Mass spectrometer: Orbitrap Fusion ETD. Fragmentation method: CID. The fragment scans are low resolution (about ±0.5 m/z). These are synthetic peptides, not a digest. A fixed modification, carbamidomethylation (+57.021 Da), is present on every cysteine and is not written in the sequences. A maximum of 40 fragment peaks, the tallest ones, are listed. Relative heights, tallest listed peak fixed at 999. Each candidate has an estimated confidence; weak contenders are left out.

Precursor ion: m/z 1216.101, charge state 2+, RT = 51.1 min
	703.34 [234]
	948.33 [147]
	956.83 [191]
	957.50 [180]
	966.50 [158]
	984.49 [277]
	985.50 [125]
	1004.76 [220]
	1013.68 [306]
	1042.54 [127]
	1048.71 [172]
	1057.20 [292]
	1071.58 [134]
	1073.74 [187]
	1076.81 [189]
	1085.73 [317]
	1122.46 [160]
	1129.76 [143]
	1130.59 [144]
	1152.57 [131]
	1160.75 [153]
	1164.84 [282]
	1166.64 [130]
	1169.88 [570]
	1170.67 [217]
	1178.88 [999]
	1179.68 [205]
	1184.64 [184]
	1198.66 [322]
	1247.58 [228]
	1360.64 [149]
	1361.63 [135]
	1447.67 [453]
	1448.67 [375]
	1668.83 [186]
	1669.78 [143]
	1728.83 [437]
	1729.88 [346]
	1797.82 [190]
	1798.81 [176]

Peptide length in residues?
Peptide length = 23 residues.

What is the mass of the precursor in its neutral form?
2430.187 Da = 2 × (m/z − 1.00728).

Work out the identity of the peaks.
703.34: b7
966.50: b10-H2O
984.49: b10
985.50: b10 13C
1013.68: b19++
1057.20: b20++
1071.58: b11
1073.74: y20++
1085.73: b21++
1166.64: b12-H2O
1178.88: b22++
1184.64: b12
1247.58: y11
1360.64: y12
1361.63: y12 13C
1447.67: y13
1448.67: y13 13C
1668.83: b16
1669.78: b16 13C
1728.83: y16
1729.88: y16 13C
1797.82: b17
1798.81: b17 13C

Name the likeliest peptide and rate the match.
1. TALSSQDPALSLKENLEDISGWG 99%

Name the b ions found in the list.
b7, b10, b11, b12, b16, b17, b19, b20, b21 and b22.